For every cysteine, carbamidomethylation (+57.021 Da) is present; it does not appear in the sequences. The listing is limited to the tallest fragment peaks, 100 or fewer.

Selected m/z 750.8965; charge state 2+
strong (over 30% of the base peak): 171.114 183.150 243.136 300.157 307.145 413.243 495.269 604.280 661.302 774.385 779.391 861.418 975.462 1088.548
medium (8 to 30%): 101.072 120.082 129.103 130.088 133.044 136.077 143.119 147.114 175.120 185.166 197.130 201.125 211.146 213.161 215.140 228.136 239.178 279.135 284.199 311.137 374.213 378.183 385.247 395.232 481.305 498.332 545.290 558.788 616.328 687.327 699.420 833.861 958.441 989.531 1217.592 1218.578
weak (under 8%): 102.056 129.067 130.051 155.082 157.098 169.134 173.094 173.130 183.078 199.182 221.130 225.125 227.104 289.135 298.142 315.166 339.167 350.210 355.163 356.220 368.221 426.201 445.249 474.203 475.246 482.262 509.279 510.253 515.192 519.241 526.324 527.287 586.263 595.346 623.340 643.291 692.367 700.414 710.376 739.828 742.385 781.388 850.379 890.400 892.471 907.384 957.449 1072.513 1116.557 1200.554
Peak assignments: {"y1": 147.11, "y2": 307.15, "y3": 378.18, "y5": 604.28, "y6": 661.30, "y7": 774.39, "y8": 861.42, "y9": 975.46, "y10": 1088.55, "y11": 1217.59, "b2": 171.11, "b3": 284.20, "b4": 413.24, "b5": 526.32, "y1-H2O": 129.10, "y1-NH3": 130.09, "y2-H2O": 289.14, "y5-H2O": 586.26, "y6-H2O": 643.29, "y9-H2O": 957.45, "y9-NH3": 958.44, "y11-NH3": 1200.55, "b4-H2O": 395.23, "b6-NH3": 623.34, "b7-NH3": 710.38, "a2": 143.12, "a4": 385.25, "a5": 498.33, "parent-NH3²⁺": 742.39, "internal-GP": 155.08, "internal-SL-CO": 173.13, "internal-SL": 201.13, "internal-LQ[+0.9840]-CO": 215.14, "internal-PE": 227.10, "internal-LN": 228.14, "internal-LQ[+0.9840]": 243.14, "internal-PEA": 298.14, "internal-GLQ[+0.9840]": 300.16, "internal-LNS": 315.17, "internal-GPEA": 355.16, "internal-LQ[+0.9840]L": 356.22, "imm. E": 102.06, "imm. C(cam)": 133.04}
Best match: LGLQ[+0.9840]LNSLGPEACK - 0.99
PTMs: deamidation on Q4
Chemical formula: C64H109N17O22S
Theoretical neutral mass: 1499.7654 Da
Precursor error: +8.7 ppm
Backbone bonds with an ion: 11 of 13
Protein match: NLR family member X1 (NLRX1, Q86UT6)
Residues: 755-768
Taxon: Homo sapiens

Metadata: In terms of species, the sample is from Homo sapiens. Proteins were digested with trypsin. For these spectra the fragmentation method was HCD.